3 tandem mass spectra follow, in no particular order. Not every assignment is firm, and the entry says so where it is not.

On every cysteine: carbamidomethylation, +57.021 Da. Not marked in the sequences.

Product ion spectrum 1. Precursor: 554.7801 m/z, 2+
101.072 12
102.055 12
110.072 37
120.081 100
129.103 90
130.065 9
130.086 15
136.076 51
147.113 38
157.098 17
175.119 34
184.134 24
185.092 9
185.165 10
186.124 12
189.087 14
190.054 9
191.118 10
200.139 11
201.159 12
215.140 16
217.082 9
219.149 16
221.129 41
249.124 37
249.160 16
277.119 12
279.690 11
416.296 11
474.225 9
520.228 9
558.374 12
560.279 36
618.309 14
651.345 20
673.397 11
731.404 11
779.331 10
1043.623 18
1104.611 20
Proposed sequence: EFTIEEVNK
Probability: 0.80
What each peak is: 147.113 [y1 +K] | 618.309 [y5] | 731.404 [y6 +I] | 277.119 [b2 +EF] | 129.103 [y1-H2O] | 130.086 [y1-NH3] | 102.055 [a1] | 249.124 [a2] | 120.081 [Imm-F]

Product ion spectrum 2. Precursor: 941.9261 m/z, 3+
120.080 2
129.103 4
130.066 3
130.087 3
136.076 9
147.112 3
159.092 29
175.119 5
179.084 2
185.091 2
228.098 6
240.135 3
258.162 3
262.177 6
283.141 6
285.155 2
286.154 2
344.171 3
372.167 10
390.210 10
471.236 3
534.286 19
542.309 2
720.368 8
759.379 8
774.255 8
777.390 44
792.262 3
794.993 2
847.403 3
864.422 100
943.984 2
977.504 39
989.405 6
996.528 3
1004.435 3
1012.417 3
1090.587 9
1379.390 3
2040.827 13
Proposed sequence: no confident match

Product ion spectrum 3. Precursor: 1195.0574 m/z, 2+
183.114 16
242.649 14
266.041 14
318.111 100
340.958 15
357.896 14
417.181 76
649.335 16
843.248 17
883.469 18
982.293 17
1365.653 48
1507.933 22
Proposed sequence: GMEVLFMTDPIDEYVM(ox)QQVK
Probability: 0.60
What each peak is: 649.335 [y5] | 1365.653 [y11] | 318.111 [b3 +GME] | 417.181 [b4 +V]

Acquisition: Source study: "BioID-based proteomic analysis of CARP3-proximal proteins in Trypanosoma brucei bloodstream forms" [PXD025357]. Taxon: Trypanosoma brucei. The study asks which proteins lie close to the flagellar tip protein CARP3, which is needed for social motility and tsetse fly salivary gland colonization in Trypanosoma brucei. Digested with trypsin. Acquired on Q Exactive. The peak lists were processed by MaxQuant, which moves fragments of known charge to their 1+ m/z.